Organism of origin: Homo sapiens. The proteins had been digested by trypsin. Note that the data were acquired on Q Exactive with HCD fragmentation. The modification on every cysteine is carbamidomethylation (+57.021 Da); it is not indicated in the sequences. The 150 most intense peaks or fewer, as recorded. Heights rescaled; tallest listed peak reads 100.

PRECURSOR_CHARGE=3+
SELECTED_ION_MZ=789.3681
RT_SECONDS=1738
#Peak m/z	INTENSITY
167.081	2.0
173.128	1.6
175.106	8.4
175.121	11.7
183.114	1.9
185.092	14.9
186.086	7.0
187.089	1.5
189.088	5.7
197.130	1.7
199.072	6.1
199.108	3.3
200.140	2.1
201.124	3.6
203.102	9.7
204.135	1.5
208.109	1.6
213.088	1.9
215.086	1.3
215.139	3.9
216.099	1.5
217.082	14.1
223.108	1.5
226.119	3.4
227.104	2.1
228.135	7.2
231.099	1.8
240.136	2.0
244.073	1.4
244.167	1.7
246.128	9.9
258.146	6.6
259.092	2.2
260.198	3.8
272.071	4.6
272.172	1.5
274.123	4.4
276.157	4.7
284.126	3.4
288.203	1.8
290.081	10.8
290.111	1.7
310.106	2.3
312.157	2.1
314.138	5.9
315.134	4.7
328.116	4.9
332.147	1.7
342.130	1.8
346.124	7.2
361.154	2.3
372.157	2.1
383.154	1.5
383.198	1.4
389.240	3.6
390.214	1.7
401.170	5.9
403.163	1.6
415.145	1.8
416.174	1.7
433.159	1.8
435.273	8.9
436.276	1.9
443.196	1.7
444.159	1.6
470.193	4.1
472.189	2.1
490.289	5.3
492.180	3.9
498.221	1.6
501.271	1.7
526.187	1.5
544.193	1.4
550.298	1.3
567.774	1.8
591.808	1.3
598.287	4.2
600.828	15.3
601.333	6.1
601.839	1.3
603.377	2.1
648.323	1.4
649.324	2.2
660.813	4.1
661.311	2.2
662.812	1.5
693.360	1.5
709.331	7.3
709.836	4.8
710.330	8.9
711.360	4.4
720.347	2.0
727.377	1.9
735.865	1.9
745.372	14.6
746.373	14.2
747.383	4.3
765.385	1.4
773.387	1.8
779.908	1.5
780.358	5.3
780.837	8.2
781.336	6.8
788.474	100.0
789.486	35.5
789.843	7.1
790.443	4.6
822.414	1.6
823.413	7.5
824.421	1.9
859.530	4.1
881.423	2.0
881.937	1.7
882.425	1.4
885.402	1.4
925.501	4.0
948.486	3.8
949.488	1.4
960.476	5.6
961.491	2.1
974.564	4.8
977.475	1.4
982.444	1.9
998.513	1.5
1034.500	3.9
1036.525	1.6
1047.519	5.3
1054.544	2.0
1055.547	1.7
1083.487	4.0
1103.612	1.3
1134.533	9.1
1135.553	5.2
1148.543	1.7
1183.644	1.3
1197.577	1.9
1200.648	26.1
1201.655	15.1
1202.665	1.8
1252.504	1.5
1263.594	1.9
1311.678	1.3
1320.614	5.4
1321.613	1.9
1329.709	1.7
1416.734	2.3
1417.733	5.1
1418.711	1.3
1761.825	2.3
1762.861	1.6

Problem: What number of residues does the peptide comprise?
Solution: Residues: 20.

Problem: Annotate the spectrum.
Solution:
y10	1200.648
y10^2	600.828
y10+i	1201.655
b2-18	185.092
b2	203.102
a2	175.106
internal SEE	346.124
y2-18	258.146
y10^2+i	601.333
b3-18	314.138
y4	490.289
internal SEE-18	328.116
y8	974.564
y2	276.157
internal PEDQK	598.287
internal PEDQ	470.193
y7	859.530
b4	492.180
y3	389.240
y12	1416.734
y15	1761.825
internal CIS	361.154
y5	603.377
y15^2	881.423
y13^2	773.387
y10+2i	1202.665
internal SEES	433.159
internal PED	342.130
b3	332.147
y11	1329.709
internal ECI	403.163
y11-18	1311.678
y10^2+2i	601.839
y10-17	1183.644
y9	1103.612

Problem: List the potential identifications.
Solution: TTECISEESEPEDQKLTLEK
Certainty: almost certain, 99%
Likely co-fragmented peptide: CPGESSHICDFIR, 2+, precursor 789.34. Ions: y1 175.121, y2 288.203, y3 435.273, b4 444.159, y4 550.298, y5 710.330, y6 823.413, y7 960.476, y9 1134.533, y11 1320.614